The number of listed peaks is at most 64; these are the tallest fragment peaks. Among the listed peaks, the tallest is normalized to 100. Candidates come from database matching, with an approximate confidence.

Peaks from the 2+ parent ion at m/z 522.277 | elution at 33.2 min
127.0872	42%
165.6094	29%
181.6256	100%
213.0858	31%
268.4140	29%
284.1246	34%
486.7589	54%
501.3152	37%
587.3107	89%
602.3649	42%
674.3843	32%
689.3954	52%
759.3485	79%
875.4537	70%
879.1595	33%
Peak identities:
501.3152	y5
602.3649	y6 +T
689.3954	y7 +S
875.4537	y9 +DA
486.7589	y10++ +P
284.1246	b3 +APD
Candidate peptides:
1) APDASTALAAR: secure
Modified residues: none | Elemental formula: C43H74N14O16 | Explained intensity: 38% | Cleavages seen: 6 of 10 | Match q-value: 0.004 | Measured neutral mass: 1042.539 Da

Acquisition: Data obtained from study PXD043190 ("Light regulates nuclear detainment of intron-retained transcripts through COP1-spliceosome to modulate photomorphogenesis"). The sample originates from Arabidopsis thaliana. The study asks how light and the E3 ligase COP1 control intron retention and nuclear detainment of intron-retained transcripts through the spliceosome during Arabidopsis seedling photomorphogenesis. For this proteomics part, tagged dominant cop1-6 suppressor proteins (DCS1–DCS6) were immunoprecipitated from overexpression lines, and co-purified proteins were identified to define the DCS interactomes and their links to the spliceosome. Experimental condition: genotype: DCS1 overexpression (YFP tag); treatment: immunoprecipitation bait DCS1 (YFP tag). Peptides were generated by digestion with trypsin. The mass spectrometer used was Orbitrap Fusion, with HCD as the fragmentation method.